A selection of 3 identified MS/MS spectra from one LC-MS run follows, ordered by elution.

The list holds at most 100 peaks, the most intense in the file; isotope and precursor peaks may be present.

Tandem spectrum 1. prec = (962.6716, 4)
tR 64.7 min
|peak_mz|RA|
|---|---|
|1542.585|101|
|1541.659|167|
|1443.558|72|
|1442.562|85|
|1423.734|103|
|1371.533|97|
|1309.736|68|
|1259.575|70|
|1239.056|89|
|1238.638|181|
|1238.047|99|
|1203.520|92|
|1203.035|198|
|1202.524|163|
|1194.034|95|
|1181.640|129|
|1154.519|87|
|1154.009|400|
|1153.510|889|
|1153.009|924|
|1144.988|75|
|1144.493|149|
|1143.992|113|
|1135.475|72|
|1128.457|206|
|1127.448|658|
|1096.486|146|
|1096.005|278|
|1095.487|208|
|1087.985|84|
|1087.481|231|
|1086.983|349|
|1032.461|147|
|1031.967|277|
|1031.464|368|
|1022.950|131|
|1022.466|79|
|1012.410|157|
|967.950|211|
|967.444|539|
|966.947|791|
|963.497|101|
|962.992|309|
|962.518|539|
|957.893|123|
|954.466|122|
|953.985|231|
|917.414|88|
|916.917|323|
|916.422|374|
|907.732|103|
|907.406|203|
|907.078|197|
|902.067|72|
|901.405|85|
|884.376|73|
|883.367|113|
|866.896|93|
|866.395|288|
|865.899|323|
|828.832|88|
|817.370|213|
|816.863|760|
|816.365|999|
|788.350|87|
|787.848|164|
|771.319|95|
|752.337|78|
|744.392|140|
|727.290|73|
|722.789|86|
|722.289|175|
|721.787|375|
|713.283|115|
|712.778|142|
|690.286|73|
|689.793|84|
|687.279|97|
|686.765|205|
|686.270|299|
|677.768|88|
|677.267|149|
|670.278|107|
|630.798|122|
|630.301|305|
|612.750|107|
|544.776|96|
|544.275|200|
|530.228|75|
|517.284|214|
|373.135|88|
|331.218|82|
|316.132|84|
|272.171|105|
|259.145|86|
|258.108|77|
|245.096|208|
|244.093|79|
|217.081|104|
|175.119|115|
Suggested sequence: TDTEAEHVEDPM[+15.9949]AVDQETTVGAEDGDNVEIDGERR picked at isotope +2, 0.98
Formula: C153H241N45O69S
Assigned peaks: 175.119 is y1; 331.218 is y2; 517.284 is y4; 259.145 is y4(2+); 544.275 is y9(2+); 1259.575 is y11; 630.301 is y11(2+); 752.337 is y13(2+); 787.848 is y14(2+); 816.365 is y15(2+); 865.899 is y16(2+); 916.422 is y17(2+); 966.947 is y18(2+); 1031.464 is y19(2+); 1095.487 is y20(2+); 1153.009 is y21(2+); 1202.524 is y22(2+); 1238.047 is y23(2+); 907.078 is y25(3+); 217.081 is b2; 883.367 is b8; 1012.410 is b9; 1127.448 is b10; 612.750 is b11(2+); 1371.533 is b12; 686.270 is b12(2+); 1442.562 is b13; 721.787 is b13(2+); 1541.659 is b14; 771.319 is b14(2+); 828.832 is b15(2+); 1022.466 is y19-H2O(2+); 1022.950 is y19-NH3(2+); 1086.983 is y20-NH3(2+); 1143.992 is y21-H2O(2+); 1194.034 is y22-NH3(2+); 677.267 is b12-H2O(2+); 712.778 is b13-H2O(2+); 957.893 is precursor-NH3(4+); 244.093 is internal DQ; 245.096 is internal PM[+15.9949]; 258.108 is internal QE; 316.132 is internal PM[+15.9949]A; 373.135 is internal DQE; 530.228 is internal PM[+15.9949]AVD; 544.776 is y9(2+) iso1; 630.798 is y11(2+) iso1; 677.768 is b12-H2O(2+) iso1; 713.283 is b13-H2O(2+) iso1; 722.289 is b13(2+) iso1; 722.789 is b13(2+) iso2; 788.350 is y14(2+) iso1; 816.863 is y15(2+) iso1; 817.370 is y15(2+) iso2; 866.395 is y16(2+) iso1; 866.896 is y16(2+) iso2; 884.376 is b8 iso1; 907.406 is y25(3+) iso1; 916.917 is y17(2+) iso1; 917.414 is y17(2+) iso2; 967.444 is y18(2+) iso1; 967.950 is y18(2+) iso2; 1031.967 is y19(2+) iso1; 1032.461 is y19(2+) iso2; 1087.481 is y20-NH3(2+) iso1; 1087.985 is y20-NH3(2+) iso2; 1128.457 is b10 iso1; 1144.493 is y21-H2O(2+) iso1; 1144.988 is y21-H2O(2+) iso2; 1153.510 is y21(2+) iso1; 1154.009 is y21(2+) iso2; 1154.519 is y21(2+) iso3; 1203.035 is y22(2+) iso1; 1443.558 is b13 iso1

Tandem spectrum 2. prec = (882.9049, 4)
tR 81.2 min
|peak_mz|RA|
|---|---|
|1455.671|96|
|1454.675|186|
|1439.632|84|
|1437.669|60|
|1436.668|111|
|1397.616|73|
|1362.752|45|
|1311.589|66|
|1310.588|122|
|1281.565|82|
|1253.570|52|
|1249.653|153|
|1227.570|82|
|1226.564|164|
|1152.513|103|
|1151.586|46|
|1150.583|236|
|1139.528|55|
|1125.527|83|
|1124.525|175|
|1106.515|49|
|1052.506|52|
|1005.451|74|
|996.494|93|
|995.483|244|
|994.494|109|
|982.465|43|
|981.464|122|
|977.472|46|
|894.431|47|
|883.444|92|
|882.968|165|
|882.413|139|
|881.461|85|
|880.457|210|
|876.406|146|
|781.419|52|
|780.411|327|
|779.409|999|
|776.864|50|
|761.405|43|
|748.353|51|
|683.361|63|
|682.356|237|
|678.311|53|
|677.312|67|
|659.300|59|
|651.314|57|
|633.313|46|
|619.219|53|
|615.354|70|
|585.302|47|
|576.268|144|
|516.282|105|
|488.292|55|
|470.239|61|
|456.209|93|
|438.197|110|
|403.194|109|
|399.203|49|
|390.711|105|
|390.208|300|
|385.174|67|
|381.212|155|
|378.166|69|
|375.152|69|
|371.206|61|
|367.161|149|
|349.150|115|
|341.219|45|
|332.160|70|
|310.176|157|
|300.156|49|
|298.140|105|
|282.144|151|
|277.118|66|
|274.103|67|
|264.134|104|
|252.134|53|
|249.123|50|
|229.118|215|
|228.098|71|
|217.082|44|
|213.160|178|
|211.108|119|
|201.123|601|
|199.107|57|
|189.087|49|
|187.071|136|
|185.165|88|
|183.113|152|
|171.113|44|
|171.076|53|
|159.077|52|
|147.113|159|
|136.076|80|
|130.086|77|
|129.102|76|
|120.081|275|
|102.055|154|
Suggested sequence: EVSSASSDVIQHDVPTTFETSGEEDTPPGFAYK picked at isotope +1, 0.99
Formula: C153H227N37O59
Assigned peaks: 147.113 is y1; 310.176 is y2; 381.212 is y3; 585.302 is y5; 682.356 is y6; 779.409 is y7; 390.208 is y7(2+); 880.457 is y8; 995.483 is y9; 1124.525 is y10; 1253.570 is y11; 1310.588 is y12; 1397.616 is y13; 229.118 is b2; 1454.675 is b14; 129.102 is y1-H2O; 130.086 is y1-NH3; 977.472 is y9-H2O; 1106.515 is y10-H2O; 211.108 is b2-H2O; 298.140 is b3-H2O; 385.174 is b4-H2O; 456.209 is b5-H2O; 1436.668 is b14-H2O; 102.055 is a1; 201.123 is a2; 159.077 is internal SA; 171.076 is internal TS-H2O; 171.113 is internal PT-CO; 185.165 is internal VI-CO; 187.071 is internal GE; 189.087 is internal TS; 199.107 is internal PT; 213.160 is internal VI; 217.082 is internal DT; 249.123 is internal TF; 252.134 is internal PPG; 274.103 is internal SGE; 277.118 is internal FE; 282.144 is internal PTT-H2O; 300.156 is internal PTT; 341.219 is internal VIQ; 375.152 is internal ETSG; 378.166 is internal TFE; 399.203 is internal PPGF; 470.239 is internal PPGFA; 576.268 is internal PTTFE; 677.312 is internal PTTFET; 120.081 is F immonium; 136.076 is Y immonium; 390.711 is y7(2+) iso1; 678.311 is internal PTTFET iso1; 683.361 is y6 iso1; 780.411 is y7 iso1; 781.419 is y7 iso2; 881.461 is y8 iso1; 996.494 is y9 iso1; 1125.527 is y10 iso1; 1311.589 is y12 iso1; 1437.669 is b14-H2O iso1; 1455.671 is b14 iso1

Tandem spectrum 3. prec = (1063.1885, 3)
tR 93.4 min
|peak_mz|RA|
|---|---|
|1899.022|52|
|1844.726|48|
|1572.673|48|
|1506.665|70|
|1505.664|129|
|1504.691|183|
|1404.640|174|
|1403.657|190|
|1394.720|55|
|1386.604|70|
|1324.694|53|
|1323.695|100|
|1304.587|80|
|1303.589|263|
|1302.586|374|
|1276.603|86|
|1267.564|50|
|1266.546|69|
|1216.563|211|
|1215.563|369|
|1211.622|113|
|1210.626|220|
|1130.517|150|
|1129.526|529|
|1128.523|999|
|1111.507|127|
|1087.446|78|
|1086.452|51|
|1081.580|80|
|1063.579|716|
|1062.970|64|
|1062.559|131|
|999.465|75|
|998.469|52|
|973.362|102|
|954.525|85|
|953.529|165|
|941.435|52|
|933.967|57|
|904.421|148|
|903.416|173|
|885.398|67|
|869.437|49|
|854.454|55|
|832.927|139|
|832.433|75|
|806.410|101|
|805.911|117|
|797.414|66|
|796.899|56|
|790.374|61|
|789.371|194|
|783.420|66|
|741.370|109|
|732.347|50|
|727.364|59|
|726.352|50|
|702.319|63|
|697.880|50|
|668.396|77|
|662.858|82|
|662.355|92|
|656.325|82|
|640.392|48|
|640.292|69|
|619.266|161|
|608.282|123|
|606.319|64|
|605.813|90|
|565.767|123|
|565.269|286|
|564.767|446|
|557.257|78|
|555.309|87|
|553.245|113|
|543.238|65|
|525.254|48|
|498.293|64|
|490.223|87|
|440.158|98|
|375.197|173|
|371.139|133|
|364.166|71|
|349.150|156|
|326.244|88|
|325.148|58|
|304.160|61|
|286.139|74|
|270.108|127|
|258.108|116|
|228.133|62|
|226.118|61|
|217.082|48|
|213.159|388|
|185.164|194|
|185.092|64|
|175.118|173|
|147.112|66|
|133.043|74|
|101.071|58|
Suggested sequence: LVIGDGIDAVQEIADTATTSSPQNGIEDAER picked at isotope +2, 0.99
Formula: C132H217N37O54
Assigned peaks: 175.118 is y1; 304.160 is y2; 375.197 is y3; 490.223 is y4; 619.266 is y5; 732.347 is y6; 789.371 is y7; 903.416 is y8; 1128.523 is y10; 564.767 is y10(2+); 1215.563 is y11; 608.282 is y11(2+); 1302.586 is y12; 702.319 is y13(2+); 1504.691 is y14; 213.159 is b2; 326.244 is b3; 498.293 is b5; 555.309 is b6; 668.396 is b7; 783.420 is b8; 854.454 is b9; 953.529 is b10; 1081.580 is b11; 1210.626 is b12; 1323.695 is b13; 885.398 is y8-H2O; 1111.507 is y10-NH3; 1386.604 is y13-NH3; 185.164 is a2; 185.092 is internal SP; 217.082 is internal DT; 226.118 is internal PQ; 228.133 is internal VQ; 258.108 is internal QE; 286.139 is internal IGD; 101.071 is Q immonium; 565.269 is y10(2+) iso1; 565.767 is y10(2+) iso2; 790.374 is y7 iso1; 904.421 is y8 iso1; 954.525 is b10 iso1; 1129.526 is y10 iso1; 1211.622 is b12 iso1; 1216.563 is y11 iso1; 1303.589 is y12 iso1; 1304.587 is y12 iso2; 1324.694 is b13 iso1

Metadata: Biological source: Marchantia polymorpha. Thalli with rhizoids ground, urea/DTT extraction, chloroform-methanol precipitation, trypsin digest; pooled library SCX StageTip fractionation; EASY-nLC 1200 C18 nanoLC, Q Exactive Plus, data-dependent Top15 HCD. Sample conditions: run type: fraction series; material: thallus with rhizoids; pooled conditions: Tak-1, Tak-2, Mpfer-1, Mpmri-1; extract: strong cation exchange fractionation; fraction: SCX fraction 5. The digesting enzyme was trypsin. For these measurements the instrument was Q Exactive Plus and fragmentation was done by HCD.